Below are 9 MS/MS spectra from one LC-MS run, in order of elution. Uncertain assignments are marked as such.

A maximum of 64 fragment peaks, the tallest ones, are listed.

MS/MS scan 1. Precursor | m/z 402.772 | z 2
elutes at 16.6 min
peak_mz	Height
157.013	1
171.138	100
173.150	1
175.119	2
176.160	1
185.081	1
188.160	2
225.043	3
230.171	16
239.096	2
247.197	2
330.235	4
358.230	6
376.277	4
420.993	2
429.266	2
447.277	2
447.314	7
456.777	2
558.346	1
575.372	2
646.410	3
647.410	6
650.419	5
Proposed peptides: no reliable match

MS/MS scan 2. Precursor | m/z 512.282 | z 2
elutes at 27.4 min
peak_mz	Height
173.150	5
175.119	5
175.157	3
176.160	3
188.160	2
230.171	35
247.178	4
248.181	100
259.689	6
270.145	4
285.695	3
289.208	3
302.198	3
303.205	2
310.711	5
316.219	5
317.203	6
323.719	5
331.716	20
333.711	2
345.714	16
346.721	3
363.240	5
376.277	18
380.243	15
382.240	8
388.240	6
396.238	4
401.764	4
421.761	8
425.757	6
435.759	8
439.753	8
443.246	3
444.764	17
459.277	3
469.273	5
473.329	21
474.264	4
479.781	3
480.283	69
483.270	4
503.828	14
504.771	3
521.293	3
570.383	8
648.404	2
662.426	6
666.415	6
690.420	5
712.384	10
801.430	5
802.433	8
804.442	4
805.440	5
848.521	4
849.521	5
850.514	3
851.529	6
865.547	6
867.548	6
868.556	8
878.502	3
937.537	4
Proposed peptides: no peptide assigned

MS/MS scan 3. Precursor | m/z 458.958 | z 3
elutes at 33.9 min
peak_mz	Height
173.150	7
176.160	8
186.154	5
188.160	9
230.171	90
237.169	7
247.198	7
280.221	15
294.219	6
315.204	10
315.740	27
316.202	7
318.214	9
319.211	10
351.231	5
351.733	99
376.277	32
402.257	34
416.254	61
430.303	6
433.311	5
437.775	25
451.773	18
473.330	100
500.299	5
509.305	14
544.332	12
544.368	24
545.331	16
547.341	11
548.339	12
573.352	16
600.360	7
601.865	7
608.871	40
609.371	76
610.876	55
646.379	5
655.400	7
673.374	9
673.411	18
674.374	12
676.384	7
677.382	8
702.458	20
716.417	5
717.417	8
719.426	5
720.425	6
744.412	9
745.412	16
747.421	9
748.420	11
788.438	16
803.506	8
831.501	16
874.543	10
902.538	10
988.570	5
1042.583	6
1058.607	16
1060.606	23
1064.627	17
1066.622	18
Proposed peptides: not identified

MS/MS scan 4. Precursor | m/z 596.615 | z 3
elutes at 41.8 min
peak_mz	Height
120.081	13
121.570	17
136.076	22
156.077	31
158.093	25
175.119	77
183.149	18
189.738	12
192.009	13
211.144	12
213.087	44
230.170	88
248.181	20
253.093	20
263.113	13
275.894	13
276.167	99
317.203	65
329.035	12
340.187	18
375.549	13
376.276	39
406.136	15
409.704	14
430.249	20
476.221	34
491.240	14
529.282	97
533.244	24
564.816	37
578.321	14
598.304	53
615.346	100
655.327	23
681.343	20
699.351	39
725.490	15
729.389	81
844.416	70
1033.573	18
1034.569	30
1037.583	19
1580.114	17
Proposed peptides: no reliable match

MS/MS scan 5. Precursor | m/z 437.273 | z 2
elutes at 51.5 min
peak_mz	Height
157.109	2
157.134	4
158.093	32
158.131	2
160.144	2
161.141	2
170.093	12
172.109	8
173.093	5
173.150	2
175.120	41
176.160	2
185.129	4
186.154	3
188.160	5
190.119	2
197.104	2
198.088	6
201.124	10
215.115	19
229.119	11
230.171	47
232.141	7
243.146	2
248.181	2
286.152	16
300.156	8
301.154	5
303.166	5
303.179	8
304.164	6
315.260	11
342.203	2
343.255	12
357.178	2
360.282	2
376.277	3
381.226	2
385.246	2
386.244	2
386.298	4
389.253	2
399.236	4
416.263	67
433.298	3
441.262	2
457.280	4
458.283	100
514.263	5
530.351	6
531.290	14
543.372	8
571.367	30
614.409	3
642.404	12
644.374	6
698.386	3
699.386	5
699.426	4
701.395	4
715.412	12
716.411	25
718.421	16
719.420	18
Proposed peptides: none found

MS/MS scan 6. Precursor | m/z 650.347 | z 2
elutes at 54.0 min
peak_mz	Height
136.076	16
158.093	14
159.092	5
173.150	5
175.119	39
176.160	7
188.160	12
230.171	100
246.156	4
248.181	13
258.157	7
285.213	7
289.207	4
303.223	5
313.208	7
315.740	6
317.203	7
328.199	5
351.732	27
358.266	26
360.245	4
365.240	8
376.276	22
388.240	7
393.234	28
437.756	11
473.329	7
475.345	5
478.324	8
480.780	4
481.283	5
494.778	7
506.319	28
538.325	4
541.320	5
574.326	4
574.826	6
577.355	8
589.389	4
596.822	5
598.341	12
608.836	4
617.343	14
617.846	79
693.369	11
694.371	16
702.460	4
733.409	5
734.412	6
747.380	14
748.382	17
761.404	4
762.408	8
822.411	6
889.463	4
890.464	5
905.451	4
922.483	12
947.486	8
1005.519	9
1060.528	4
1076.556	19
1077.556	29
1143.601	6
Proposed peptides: unidentified

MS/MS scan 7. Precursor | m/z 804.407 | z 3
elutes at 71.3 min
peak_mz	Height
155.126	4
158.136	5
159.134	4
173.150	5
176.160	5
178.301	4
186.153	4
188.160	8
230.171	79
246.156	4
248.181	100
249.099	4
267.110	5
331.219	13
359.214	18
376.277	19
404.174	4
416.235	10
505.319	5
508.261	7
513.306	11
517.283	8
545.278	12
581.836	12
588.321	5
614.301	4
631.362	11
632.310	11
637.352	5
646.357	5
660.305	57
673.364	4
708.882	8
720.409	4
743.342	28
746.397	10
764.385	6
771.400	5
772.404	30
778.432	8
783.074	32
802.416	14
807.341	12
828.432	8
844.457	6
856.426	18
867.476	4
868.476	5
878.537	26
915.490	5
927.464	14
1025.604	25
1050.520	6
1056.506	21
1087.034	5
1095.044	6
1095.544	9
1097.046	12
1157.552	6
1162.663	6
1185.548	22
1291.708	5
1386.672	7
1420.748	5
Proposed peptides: none found

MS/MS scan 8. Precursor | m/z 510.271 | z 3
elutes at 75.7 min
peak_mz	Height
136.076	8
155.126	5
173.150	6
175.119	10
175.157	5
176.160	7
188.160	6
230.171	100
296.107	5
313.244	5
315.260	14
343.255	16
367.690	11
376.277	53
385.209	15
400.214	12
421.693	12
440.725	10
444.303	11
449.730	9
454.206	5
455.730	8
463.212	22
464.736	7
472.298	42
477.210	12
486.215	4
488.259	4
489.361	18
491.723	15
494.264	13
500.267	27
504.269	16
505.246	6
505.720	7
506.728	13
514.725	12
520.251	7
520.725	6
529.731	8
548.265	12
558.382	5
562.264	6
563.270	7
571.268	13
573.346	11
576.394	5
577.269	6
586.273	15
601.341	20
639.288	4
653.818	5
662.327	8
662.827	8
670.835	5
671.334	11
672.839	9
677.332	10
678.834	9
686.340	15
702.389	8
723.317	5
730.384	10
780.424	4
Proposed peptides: unidentified

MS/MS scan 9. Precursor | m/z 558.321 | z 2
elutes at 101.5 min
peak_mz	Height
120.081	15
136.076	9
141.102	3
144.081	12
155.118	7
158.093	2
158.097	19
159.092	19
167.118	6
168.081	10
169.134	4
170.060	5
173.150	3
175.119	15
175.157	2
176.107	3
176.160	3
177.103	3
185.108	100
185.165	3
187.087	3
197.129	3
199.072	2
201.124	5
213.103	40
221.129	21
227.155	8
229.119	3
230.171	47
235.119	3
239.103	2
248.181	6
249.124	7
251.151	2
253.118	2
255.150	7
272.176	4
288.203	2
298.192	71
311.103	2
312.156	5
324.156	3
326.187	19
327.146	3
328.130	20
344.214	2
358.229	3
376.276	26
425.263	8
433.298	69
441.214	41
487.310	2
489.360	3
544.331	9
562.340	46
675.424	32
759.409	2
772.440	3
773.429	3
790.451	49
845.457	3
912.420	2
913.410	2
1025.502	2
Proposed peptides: not identified

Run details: Sample: Mus musculus. Sample details: material: spinal cord, Triton X-100 insoluble fraction; extract: 0.5% Triton X-100 insoluble fraction. Enzyme: trypsin. Instrument of acquisition: Orbitrap Fusion Lumos.